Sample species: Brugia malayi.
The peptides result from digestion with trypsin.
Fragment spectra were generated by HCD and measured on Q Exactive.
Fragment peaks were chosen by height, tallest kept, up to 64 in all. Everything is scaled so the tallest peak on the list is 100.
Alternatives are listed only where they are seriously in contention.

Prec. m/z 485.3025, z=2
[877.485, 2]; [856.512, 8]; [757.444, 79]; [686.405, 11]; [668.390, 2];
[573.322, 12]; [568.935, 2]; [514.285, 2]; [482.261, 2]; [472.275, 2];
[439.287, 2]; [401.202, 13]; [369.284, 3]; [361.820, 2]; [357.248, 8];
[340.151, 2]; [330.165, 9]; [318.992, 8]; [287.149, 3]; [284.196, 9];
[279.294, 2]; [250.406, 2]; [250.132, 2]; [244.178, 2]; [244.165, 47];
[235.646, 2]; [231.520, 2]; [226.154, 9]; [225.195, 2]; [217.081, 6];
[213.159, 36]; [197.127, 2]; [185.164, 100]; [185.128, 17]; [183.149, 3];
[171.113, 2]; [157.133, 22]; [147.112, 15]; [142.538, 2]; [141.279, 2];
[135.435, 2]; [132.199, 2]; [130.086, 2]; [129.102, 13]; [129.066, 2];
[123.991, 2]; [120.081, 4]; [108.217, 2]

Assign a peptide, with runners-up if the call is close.
1. LVAITDLPK	high

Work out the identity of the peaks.
129.102 y1-H2O, 130.086 y1-NH3, 147.112 y1, 157.133 int. AI-CO, 171.113 int. VA, 185.128 int. AI, 185.164 a2, 213.159 b2, 217.081 int. TD, 226.154 y2-H2O, 244.165 y2, 284.196 b3, 330.165 int. ITD, 357.248 y3, 401.202 int. AITD, 472.275 y4, 573.322 y5, 668.390 y6-H2O, 686.405 y6, 757.444 y7, 856.512 y8

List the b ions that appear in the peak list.
b2 and b3.

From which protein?
U5 small nuclear ribonucleoprotein 200 kDa helicase (Bma-snrp-200, A0A0H5S2Y0), residues 470 to 478.